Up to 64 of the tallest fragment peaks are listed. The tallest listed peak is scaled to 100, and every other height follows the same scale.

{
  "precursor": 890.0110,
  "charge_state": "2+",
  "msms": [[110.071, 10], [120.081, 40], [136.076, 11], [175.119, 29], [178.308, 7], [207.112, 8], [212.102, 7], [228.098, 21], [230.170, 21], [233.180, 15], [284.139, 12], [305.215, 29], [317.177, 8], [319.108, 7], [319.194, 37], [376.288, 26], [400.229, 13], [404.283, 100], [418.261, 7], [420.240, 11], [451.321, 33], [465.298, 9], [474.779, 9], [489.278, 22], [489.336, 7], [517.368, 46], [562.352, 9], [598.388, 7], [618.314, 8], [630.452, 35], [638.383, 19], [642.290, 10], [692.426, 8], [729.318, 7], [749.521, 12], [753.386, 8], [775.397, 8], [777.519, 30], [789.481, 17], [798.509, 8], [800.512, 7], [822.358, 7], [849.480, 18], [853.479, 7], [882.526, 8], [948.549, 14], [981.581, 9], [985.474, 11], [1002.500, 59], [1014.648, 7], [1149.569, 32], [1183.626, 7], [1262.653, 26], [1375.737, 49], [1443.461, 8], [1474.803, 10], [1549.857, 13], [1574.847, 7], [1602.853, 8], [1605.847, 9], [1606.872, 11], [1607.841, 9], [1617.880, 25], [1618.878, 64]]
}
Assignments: y1 +R = 175.119, y4 +QSV = 489.278, y8 = 1002.500, y9 +F = 1149.569, y10 +L = 1262.653, y11 +L = 1375.737, b1 +(tmtpro)-V = 404.283, b2 +L = 517.368, b3 +L = 630.452, b4 +F = 777.519, y8-NH3 = 985.474, a1 = 376.288, a4 = 749.521, int(PW) = 284.139, int(PWTEQ) = 642.290, int(PWTEQS) = 729.318, imm(F) = 120.081, intact tag = 305.215
Peptide candidates:
* (tmtpro)-VLLFPWTEQSVR (confidence 0.99)
PTMs: a TMTpro tag on the N-terminus
Theoretical neutral mass: 1778.0051 Da
Precursor mass error: +1.3 ppm
Bond coverage: 6 of 11
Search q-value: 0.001
Protein's organism: Mus musculus
Precursor neutral mass: 1778.007 Da

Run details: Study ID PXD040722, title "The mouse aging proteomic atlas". Sample origin: Mus musculus. Experimental condition: strain: C57BL/6J; genotype: wild type; mixed in run: ages 6, 15, 24 and 30 months. The protease used was trypsin. Spectra from Orbitrap Fusion Lumos.